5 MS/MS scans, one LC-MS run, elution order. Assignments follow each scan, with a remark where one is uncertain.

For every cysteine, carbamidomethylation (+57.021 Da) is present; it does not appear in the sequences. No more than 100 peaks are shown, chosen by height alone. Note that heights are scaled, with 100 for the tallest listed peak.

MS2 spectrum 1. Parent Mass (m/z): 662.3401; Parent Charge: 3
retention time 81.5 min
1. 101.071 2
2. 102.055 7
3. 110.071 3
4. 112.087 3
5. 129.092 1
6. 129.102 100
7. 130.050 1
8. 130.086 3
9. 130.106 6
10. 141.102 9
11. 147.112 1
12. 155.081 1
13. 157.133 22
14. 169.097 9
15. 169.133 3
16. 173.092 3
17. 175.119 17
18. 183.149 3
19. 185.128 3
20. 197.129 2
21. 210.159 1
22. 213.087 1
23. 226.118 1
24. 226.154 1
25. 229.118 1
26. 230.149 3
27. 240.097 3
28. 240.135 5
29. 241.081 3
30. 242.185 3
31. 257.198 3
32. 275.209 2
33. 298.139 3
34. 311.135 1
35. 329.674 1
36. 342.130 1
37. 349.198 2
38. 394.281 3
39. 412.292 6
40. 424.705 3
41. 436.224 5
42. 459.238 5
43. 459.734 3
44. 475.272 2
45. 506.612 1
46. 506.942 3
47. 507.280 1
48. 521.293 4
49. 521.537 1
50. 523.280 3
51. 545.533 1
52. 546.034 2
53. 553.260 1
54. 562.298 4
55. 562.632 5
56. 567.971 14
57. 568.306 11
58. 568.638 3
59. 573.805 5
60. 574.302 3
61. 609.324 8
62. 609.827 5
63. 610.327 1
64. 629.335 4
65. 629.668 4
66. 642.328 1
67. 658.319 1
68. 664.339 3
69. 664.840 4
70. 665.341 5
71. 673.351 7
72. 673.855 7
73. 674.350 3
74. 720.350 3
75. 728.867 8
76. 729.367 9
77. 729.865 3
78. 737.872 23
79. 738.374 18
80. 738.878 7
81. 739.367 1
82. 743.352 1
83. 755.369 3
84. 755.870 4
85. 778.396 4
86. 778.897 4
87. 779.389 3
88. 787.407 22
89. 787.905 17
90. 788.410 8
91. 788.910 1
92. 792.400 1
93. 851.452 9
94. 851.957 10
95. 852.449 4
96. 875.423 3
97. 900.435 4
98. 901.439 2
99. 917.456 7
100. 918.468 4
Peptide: AIKVEQATKPS(ph)FESGRR selected as M+1
Estimated probability: 95%
PTMs: phosphorylation on S11; Intensity explained: 44%; Protein match: RNA-binding motif protein, X chromosome (RBMX, P38159); Location: 78-94
Peak labels: immonium Q at 101.071; immonium E at 102.055; immonium R-NH3 at 112.087; a2 at 157.133; y1 at 175.119; b2 at 185.128; b4-H2O at 394.281; b4 at 412.292; y8-H3PO4²⁺ at 459.238; y4 at 475.272; y9-H3PO4²⁺ at 523.280; y10-H3PO4²⁺ at 573.805; y10-H3PO4²⁺ iso1 at 574.302; y11-H3PO4²⁺ at 609.324; y11-H3PO4²⁺ iso1 at 609.827; y11-H3PO4²⁺ iso2 at 610.327; prec-H3PO4³⁺ at 629.335; prec-H3PO4³⁺ iso1 at 629.668; y11²⁺ at 658.319; y12-H3PO4²⁺ at 673.351; y12-H3PO4²⁺ iso1 at 673.855; y13-H3PO4²⁺ at 737.872; y13-H3PO4²⁺ iso1 at 738.374; y13-H3PO4²⁺ iso2 at 738.878; b13²⁺ at 755.369; b13²⁺ iso1 at 755.870; y14-H3PO4²⁺ at 787.407; y14-H3PO4²⁺ iso1 at 787.905; y14-H3PO4²⁺ iso2 at 788.410; y14-H3PO4²⁺ iso3 at 788.910; y15-H3PO4²⁺ at 851.452; y15-H3PO4²⁺ iso1 at 851.957; y15²⁺ at 900.435; y8-H3PO4 at 917.456

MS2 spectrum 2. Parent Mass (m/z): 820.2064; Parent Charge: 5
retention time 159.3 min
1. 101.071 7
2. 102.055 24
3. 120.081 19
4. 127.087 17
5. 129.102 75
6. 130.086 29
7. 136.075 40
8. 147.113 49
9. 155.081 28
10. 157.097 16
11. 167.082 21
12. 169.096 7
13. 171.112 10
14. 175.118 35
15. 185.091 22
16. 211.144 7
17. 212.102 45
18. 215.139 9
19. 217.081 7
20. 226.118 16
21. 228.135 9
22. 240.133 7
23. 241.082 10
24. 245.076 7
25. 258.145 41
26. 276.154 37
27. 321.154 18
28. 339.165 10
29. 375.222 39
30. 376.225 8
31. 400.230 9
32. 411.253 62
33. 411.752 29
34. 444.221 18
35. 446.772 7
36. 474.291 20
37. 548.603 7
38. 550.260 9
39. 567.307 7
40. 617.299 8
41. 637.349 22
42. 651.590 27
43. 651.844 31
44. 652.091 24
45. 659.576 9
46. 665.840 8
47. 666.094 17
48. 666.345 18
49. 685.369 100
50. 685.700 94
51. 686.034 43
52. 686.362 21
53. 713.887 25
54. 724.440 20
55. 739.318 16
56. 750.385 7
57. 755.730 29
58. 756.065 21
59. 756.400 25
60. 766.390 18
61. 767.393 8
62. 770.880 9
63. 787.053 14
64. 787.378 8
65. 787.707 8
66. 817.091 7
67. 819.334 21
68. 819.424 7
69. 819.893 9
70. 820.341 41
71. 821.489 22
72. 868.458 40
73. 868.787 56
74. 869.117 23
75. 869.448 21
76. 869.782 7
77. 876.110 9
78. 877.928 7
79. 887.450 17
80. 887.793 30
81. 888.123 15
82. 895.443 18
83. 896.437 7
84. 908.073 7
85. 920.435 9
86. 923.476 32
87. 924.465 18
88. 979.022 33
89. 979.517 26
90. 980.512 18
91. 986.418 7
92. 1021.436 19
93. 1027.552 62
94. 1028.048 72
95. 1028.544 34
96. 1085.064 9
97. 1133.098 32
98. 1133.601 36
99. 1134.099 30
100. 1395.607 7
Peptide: GAVIRQNS(ph)DPTSEGPGPSPNPPAWVRPDNEAPPKVPQR selected as M+2
Estimated probability: 85%
Not ruled out: none of these (prob. 15%)
PTMs: phosphorylation on S8; Intensity explained: 51%; Protein match: Misshapen-like kinase 1 (MINK1, Q8N4C8); Location: 634-671
Peak labels: a2 at 101.071; immonium E at 102.055; y1 at 175.118; int GPG at 212.102; b3 at 228.135; int PGPS at 339.165; y3 at 400.230; y7²⁺ at 411.253; y7²⁺ iso1 at 411.752; y8²⁺ at 446.772; int PGPSPN at 550.260; y12-NH3²⁺ at 665.840; y12-NH3²⁺ iso1 at 666.345; y18³⁺ at 685.369; y18³⁺ iso1 at 685.700; y18³⁺ iso2 at 686.034; y18³⁺ iso3 at 686.362; y6 at 724.440; y20³⁺ at 755.730; y20³⁺ iso1 at 756.065; y20³⁺ iso2 at 756.400; y22³⁺ at 817.091; y24³⁺ at 868.458; y24³⁺ iso1 at 868.787; y24³⁺ iso2 at 869.117; y24³⁺ iso3 at 869.448; y25³⁺ at 887.450; b9-H3PO4 at 923.476; y17²⁺ at 979.022; y17²⁺ iso1 at 979.517; b9 at 1021.436; y18²⁺ at 1027.552; y18²⁺ iso1 at 1028.048; y18²⁺ iso2 at 1028.544; y20²⁺ at 1133.098; y20²⁺ iso1 at 1133.601; y20²⁺ iso2 at 1134.099

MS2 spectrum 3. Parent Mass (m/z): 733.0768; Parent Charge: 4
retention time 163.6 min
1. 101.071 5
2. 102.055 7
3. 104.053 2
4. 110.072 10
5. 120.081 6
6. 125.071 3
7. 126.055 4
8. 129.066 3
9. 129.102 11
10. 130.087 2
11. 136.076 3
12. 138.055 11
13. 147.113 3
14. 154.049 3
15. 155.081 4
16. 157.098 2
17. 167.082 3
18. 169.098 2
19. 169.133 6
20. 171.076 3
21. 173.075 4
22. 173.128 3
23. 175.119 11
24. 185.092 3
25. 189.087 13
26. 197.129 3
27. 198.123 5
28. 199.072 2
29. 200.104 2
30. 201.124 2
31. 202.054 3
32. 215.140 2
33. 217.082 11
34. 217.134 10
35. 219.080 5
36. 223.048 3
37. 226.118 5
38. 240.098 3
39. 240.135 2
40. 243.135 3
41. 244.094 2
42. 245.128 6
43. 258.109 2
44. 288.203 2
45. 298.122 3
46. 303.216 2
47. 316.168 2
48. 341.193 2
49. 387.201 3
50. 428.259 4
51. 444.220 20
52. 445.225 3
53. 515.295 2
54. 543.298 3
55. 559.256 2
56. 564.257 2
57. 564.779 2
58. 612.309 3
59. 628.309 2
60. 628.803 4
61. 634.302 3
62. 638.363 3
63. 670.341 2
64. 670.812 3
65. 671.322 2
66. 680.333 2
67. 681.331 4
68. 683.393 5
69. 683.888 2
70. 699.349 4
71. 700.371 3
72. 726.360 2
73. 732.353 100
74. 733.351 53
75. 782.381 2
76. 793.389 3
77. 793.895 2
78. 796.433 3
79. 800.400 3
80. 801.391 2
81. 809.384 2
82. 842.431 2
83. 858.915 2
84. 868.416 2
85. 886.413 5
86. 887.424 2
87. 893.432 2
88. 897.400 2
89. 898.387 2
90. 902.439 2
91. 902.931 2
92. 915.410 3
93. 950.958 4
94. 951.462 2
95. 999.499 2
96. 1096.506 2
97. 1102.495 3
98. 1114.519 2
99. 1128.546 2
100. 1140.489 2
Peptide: SEPVKEESSELEQPFAQDTSS(ph)VGPDR selected as M+1
Estimated probability: 90%
Not ruled out: SEPVKEESSELEQPFAQDTS(ph)SVGPDR selected as M+1 (prob. 10%)
Positional isomers that this scan does not fully resolve.
PTMs: phosphorylation on S21; Intensity explained: 23%
Peak labels (first sequence): immonium Q at 101.071; immonium E at 102.055; immonium F at 120.081; y1 at 175.119; a2 at 189.087; b2-H2O at 199.072; b2 at 217.082; int PFA at 316.168; y3 at 387.201; y4 at 444.220; y4 iso1 at 445.225; y5 at 543.298; int PFAQD at 559.256; y6-H3PO4 at 612.309; b6 at 670.341; y7-H3PO4 at 699.349; y8-H3PO4 at 800.400; b15²⁺ at 858.915; b8-H2O at 868.416; b8 at 886.413; b8 iso1 at 887.424; y9-H3PO4 at 915.410; b10 at 1102.495; y11-H3PO4 at 1114.519

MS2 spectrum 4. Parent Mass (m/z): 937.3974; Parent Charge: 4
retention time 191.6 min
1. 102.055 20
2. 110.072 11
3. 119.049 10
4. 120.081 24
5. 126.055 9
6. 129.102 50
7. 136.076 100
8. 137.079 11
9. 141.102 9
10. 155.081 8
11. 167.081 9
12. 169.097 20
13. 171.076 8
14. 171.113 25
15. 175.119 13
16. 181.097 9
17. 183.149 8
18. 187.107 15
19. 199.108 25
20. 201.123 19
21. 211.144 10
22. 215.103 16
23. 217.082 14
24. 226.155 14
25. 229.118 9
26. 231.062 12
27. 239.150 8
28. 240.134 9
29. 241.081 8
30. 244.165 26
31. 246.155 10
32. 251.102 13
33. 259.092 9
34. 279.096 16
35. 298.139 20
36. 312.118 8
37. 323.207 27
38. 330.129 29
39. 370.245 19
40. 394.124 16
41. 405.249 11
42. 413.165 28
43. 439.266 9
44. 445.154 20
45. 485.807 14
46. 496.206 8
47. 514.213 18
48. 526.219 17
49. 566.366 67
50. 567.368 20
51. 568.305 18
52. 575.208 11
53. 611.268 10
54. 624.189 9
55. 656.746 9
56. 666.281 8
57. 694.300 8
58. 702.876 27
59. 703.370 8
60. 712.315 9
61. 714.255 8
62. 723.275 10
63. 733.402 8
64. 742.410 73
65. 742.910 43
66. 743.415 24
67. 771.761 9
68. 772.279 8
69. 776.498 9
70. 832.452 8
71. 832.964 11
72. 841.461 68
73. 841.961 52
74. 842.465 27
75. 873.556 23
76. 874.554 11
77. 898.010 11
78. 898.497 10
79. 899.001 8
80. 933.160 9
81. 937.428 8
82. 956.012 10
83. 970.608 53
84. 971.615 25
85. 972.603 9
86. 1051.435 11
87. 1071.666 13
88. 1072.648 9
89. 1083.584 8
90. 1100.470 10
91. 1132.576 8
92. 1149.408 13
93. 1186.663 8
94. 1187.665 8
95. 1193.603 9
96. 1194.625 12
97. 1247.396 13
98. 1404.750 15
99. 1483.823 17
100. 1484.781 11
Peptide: KQLS(ph)ES(ph)S(ph)DDDYDDVDIPTPAEDTPPPLPPKPK
Estimated probability: 80%
Not ruled out: none of these (prob. 20%)
Peak labels: immonium E at 102.055; b2-H2O²⁺ at 120.081; y1-H2O at 129.102; immonium Y at 136.076; immonium Y iso1 at 137.079; int PA-CO at 141.102; int PA at 169.097; int PT-CO at 171.113; int PT-H2O at 181.097; int IP-CO at 183.149; int DV-CO at 187.107; int PT at 199.108; int DI-CO at 201.123; int IP at 211.144; int DV at 215.103; int DT at 217.082; y2-H2O at 226.155; int DI at 229.118; int DD at 231.062; b2-H2O at 239.150; b2-NH3 at 240.134; y2 at 244.165; int DY-CO at 251.102; int DY at 279.096; int PAE at 298.139; int PPK at 323.207; int DDV at 330.129; b3 at 370.245; int DDY at 394.124; int PPPL at 405.249; int PAED at 413.165; b4-H3PO4 at 439.266; int DDVD at 445.154; y9²⁺ at 485.807; int PAEDT at 514.213; y5 at 566.366; y5 iso1 at 567.368; b5-H3PO4 at 568.305; int PTPAED at 611.268; b5 at 666.281; y14-H2O²⁺ at 733.402; y14²⁺ at 742.410; y14²⁺ iso1 at 742.910; y14²⁺ iso2 at 743.415; y7 at 776.498; y16-H2O²⁺ at 832.452; y16²⁺ at 841.461; y16²⁺ iso1 at 841.961; y16²⁺ iso2 at 842.465; y8 at 873.556; y8 iso1 at 874.554; y17²⁺ at 898.010; y9 at 970.608; y9 iso1 at 971.615; b10-H3PO4 at 1247.396; y14 at 1483.823

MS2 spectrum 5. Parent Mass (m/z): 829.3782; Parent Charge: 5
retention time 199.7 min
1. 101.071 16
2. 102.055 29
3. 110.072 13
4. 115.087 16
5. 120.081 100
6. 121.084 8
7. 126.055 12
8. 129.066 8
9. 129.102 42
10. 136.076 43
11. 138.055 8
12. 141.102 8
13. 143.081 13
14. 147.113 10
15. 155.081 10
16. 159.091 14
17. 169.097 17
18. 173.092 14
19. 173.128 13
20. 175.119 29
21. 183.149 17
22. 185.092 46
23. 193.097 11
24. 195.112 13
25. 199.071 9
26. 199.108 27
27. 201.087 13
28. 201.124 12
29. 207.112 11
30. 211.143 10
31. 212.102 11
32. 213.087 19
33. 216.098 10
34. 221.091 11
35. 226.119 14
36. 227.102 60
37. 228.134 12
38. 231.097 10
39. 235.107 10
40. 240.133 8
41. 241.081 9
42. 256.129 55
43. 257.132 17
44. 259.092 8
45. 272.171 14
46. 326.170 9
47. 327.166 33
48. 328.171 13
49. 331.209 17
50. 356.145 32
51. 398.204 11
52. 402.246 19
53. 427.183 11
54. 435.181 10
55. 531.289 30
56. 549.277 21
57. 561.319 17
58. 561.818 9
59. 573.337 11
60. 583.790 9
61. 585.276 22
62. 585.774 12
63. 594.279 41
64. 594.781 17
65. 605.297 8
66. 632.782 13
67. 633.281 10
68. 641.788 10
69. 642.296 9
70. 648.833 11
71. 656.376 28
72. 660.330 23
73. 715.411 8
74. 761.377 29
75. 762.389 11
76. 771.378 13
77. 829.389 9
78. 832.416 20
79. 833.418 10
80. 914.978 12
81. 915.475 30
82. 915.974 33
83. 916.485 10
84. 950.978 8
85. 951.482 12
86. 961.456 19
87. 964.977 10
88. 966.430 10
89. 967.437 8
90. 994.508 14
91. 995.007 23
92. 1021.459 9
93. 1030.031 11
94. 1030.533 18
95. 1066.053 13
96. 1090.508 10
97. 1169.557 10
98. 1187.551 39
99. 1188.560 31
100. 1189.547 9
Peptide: AAPPPPALT(ph)PDSQTVDSSCKT(ph)PEVSFLPEEATEEAGVR selected as M+2
Estimated probability: 20%
Not ruled out: AAPPPPALT(ph)PDSQTVDS(ph)SCKTPEVSFLPEEATEEAGVR selected as M+2 (prob. 10%); AAPPPPALT(ph)PDS(ph)QTVDSSCKTPEVSFLPEEATEEAGVR selected as M+2 (prob. 10%); AAPPPPALT(ph)PDSQTVDSS(ph)CKTPEVSFLPEEATEEAGVR selected as M+2 (prob. 10%); none of these (prob. 50%)
Positional isomers that this scan does not fully resolve.
Peak labels (first sequence): immonium Q at 101.071; immonium E at 102.055; a2 at 115.087; immonium F at 120.081; immonium F iso1 at 121.084; b2 at 143.081; y1 at 175.119; int AGV at 228.134; b3 at 240.133; int PEV at 326.170; y3 at 331.209; int PEE at 356.145; y4 at 402.246; int PEEA at 427.183; b6 at 531.289; int PPPPAL at 573.337; y11-H2O²⁺ at 585.276; y11-H2O²⁺ iso1 at 585.774; y11²⁺ at 594.279; y11²⁺ iso1 at 594.781; y6 at 660.330; b8 at 715.411; y7 at 761.377; y8 at 832.416; y8 iso1 at 833.418; y9 at 961.456; y10 at 1090.508; y11 at 1187.551; y11 iso1 at 1188.560

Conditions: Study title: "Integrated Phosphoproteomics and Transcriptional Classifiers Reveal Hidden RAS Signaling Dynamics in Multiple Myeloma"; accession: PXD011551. The sample was sourced from Homo sapiens. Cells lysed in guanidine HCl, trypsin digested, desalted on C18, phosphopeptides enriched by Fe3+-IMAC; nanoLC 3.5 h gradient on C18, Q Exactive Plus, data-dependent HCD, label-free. Recorded for this sample: health: multiple myeloma; strain: AMO-1; extract: phosphopeptide enrichment (Fe3+-IMAC). The peptides result from digestion with trypsin. Fragment spectra were generated by HCD and measured on Q Exactive Plus.